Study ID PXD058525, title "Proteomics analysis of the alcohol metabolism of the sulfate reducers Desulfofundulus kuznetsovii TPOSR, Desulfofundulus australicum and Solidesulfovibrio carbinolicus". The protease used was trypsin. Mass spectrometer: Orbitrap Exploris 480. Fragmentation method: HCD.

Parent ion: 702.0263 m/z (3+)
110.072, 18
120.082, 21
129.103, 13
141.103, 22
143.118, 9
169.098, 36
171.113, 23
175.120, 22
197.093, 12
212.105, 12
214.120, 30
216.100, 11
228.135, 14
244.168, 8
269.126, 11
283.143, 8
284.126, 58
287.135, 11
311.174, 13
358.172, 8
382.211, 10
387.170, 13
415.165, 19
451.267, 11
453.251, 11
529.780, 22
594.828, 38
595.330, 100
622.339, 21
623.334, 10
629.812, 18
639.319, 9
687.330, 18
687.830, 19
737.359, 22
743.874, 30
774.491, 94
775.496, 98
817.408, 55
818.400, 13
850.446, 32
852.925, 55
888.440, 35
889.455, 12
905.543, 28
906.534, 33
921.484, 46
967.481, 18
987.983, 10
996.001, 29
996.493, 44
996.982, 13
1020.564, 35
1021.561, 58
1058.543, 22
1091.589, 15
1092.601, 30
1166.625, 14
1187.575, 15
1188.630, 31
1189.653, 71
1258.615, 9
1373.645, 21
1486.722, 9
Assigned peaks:
175.120 → y1+
622.339 → y5+
737.359 → y6+
850.446 → y7+
921.484 → y8+
1058.543 → y9+
529.780 → y9++
1187.575 → y10+
1258.615 → y11+
629.812 → y11++
1373.645 → y12+
687.330 → y12++
1486.722 → y13+
743.874 → y13++
817.408 → y14++
852.925 → y15++
888.440 → y16++
967.481 → y18++
996.001 → y19++
171.113 → b2+
228.135 → b3+
311.174 → b4-H2O+
382.211 → b5-H2O+
453.251 → b6-H2O+
143.118 → a2+
216.100 → int. GGT
287.135 → int. GGTA
110.072 → immonium H
120.082 → immonium F
687.830 → y12++ 13C
Best match: LGGTAAFIDAEHALDVNYAR (prob. 0.99)
Precursor mass error: +8.8 ppm
Explained intensity: 39%
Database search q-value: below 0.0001
Observed mass: 2103.057 Da
Residues the ladder does not order: V16-A19